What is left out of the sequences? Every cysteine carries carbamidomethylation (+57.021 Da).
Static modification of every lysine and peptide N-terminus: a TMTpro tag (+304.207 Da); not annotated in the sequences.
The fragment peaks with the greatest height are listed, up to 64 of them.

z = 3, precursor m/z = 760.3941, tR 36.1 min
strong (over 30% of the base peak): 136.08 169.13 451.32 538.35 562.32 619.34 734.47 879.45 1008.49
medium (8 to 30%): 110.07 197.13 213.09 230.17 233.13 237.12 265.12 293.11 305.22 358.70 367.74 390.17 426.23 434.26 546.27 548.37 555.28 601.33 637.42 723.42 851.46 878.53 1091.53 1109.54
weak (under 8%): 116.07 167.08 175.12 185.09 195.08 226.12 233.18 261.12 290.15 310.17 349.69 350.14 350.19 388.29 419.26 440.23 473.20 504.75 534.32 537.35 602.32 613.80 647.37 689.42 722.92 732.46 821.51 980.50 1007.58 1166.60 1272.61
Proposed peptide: EQGPYETYEGSPVSK (99%)
Mods: only the fixed ones
Chemical formula: C89[13C]14H157N19[15N]4O34
Precursor error: -0.4 ppm
Protein match: Ribonucleoside-diphosphate reductase large subunit (RRM1, P23921)
Location: 549-563
Taxon: Homo sapiens
Interpreted peaks: 136.08 -> immonium Y, 167.08 -> int. SP-H2O, 169.13 -> int. PV-CO, 185.09 -> int. SP, 197.13 -> int. PV, 233.13 -> int. PY-CO, 237.12 -> int. TY-CO, 261.12 -> int. PY, 265.12 -> int. TY, 293.11 -> int. YE, 305.22 -> tag ion, 350.14 -> int. YEG, 367.74 -> y4^2+, 390.17 -> int. PYE, 434.26 -> b1, 451.32 -> y1, 534.32 -> a2, 538.35 -> y2, 562.32 -> b2, 601.33 -> b3-H2O, 602.32 -> b3-NH3, 619.34 -> b3, 637.42 -> y3, 734.47 -> y4, 821.51 -> y5, 851.46 -> a5, 878.53 -> y6, 879.45 -> b5, 980.50 -> a6, 1007.58 -> y7, 1008.49 -> b6, 1091.53 -> b7-H2O, 1109.54 -> b7, 1272.61 -> b8

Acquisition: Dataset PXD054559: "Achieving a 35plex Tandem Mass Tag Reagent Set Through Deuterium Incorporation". The sample originates from Homo sapiens. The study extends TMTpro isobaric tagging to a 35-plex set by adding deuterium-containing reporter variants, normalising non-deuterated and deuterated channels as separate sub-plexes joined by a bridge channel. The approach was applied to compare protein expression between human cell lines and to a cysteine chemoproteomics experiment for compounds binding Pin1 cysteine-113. Experimental condition: material: cells. The proteins underwent trypsin digestion. How were the ions fragmented? By HCD.